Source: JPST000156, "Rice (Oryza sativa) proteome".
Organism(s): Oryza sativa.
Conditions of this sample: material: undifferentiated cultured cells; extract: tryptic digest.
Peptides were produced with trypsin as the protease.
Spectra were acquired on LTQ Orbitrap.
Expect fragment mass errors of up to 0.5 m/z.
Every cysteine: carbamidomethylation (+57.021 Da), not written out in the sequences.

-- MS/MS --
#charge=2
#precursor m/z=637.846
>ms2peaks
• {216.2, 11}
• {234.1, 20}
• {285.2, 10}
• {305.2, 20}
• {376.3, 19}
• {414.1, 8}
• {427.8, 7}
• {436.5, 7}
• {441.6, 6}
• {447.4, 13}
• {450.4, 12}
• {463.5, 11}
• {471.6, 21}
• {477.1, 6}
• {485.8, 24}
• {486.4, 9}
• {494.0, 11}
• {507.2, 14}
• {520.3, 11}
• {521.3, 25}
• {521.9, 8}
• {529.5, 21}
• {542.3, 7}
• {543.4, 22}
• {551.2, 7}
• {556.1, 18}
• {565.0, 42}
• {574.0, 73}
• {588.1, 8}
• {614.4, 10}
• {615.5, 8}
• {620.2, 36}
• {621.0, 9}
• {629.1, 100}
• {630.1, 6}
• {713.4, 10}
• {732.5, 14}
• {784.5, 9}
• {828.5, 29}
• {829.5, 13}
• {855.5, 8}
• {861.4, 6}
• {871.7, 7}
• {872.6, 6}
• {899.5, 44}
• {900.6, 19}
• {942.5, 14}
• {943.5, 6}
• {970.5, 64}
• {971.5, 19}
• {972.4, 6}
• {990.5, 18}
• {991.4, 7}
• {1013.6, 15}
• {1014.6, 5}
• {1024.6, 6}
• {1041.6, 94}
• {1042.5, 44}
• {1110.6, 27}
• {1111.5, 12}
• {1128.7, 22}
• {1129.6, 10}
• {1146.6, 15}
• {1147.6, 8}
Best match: KREEVWAAASK
Probability correct: 99%
Could also be: none
Calculated mass: 1273.6779 Da; Matched intensity: 72%; Backbone bonds with an ion: 8 of 10; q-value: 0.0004; Measured neutral mass: 1273.677 Da; Residues the ladder does not order: V5-W6, S10-K11
Fragment matches: y2 (234.1); y3 (305.2); y4 (376.3); y5 (447.4); y7 (732.5); y8 (861.4); y9 (990.5); y10 (1146.6); y10 2+ (574.0); b2 (285.2); b3 (414.1); b4 (543.4); b6 (828.5); b7 (899.5); b7 2+ (450.4); b8 (970.5); b8 2+ (485.8); b9 (1041.6); b9 2+ (521.3); y2-H2O (216.2); b9-NH3 (1024.6); b10-H2O (1110.6); a5 (614.4); a8 (942.5); a9 (1013.6); b10 2+ or y10-H2O 2+ (565.0); precursor-H2O 2+ (629.1); b6 iso1 (829.5); b7 iso1 (900.6); b8 iso1 (971.5); y9 iso1 (991.4); b9 iso1 (1042.5); y10 iso1 (1147.6)